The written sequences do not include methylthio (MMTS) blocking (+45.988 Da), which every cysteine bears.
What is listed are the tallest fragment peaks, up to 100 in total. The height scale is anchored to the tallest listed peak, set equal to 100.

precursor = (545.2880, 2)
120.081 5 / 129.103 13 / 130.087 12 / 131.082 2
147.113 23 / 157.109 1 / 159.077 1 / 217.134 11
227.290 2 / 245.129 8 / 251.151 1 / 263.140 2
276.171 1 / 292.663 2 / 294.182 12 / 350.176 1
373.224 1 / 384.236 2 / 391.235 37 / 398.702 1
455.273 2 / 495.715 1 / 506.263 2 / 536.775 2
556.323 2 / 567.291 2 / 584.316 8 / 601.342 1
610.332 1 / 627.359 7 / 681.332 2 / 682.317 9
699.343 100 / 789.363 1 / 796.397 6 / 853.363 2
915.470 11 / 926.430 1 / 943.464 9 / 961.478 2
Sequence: RINAEDPFK
Match confidence: high, 99%
Chemical formula: C48H76N14O15 | Monoisotopic mass: 1088.5615 Da | Explained intensity: 92% | Backbone bonds with an ion: 6 of 8 | Neutral mass: 1088.561 Da | Cleavage: one end was not made by the enzyme | Stretches of unproven order: R1-N3
Fragment annotation:
| m/z | ion |
|---|---|
| 699.34 | b6 |
| 391.24 | y3 |
| 147.11 | y1 |
| 129.10 | y1-H2O |
| 294.18 | y2 |
| 130.09 | y1-NH3 |
| 915.47 | a8 |
| 217.13 | int. PF-CO |
| 943.46 | b8 |
| 682.32 | b6-NH3 |
| 584.32 | b5 |
| 245.13 | int. PF |
| 796.40 | b7 |
| 120.08 | imm(F) |
| 536.78 | p-NH3++ |
| 681.33 | b6-H2O |
| 556.32 | a5 |
| 455.27 | b4 |
| 292.66 | b5++ |
| 384.24 | b3 |
| 506.26 | y4 |
| 567.29 | b5-NH3 |
| 373.22 | y3-H2O |
| 398.70 | b7++ |
| 276.17 | y2-H2O |
| 350.18 | b6++ |
| 926.43 | b8-NH3 |

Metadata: Organism: Arabidopsis thaliana. The study tests whether the nine ATG8 isoforms of Arabidopsis thaliana have specialised functions, using a nonuple atg8 mutant complemented with single isoforms. Proximity labelling proteomics (TurboID fused to ATG8A or ATG8H, with TurboID alone as control) in seedlings under nitrogen starvation or control medium identifies isoform-specific interactors. Sample details: strain: Col-0; material: seedlings, 7-day-old; extract: streptavidin pull-down of biotinylated proteins, on-bead trypsin digest. The proteins underwent trypsin digestion. Mass spectrometer: Orbitrap Exploris 480. Fragmentation method: HCD.